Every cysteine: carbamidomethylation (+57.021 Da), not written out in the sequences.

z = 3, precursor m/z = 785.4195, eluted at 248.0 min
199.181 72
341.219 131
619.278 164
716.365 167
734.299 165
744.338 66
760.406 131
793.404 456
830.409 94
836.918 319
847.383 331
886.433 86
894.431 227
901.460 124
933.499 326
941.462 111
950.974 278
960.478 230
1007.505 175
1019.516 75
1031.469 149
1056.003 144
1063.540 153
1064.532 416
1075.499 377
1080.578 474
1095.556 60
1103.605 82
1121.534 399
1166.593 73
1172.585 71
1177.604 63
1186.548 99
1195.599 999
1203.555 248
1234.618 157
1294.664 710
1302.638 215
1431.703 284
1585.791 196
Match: LINLIDSPGHVDFSSEVTAALR (0.99)
Elemental formula: C104H168N28O34; Explained intensity: 60%; Neutral mass: 2353.237 Da
Fragment assignments: a2 199.181, b3 341.219, y13++ 716.365, y15++ 793.404, y16++ 836.918, y17++ 894.431, y9 933.499, y18++ 950.974, y19++ 1007.505, y10-NH3 1063.540, y20++ 1064.532, y10 1080.578, y11-H2O 1177.604, y11 1195.599, y12 1294.664, y13 1431.703, y15 1585.791

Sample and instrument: Organisms in this study: Homo sapiens and Toxoplasma gondii RH. Conditions of this sample: strain: RH AP2XII-1 mAID / AP2XI-2 mAID; material: infected human foreskin fibroblast cells; genotype: AP2XII-1 and AP2XI-2 conditional double knockdown (auxin-inducible degron); treatment: indole-3-acetic acid (AP2 depletion); time: 48 h; medium: DMEM with 10% fetal bovine serum. The peptides result from digestion with trypsin. Instrument for these spectra: Q Exactive HF.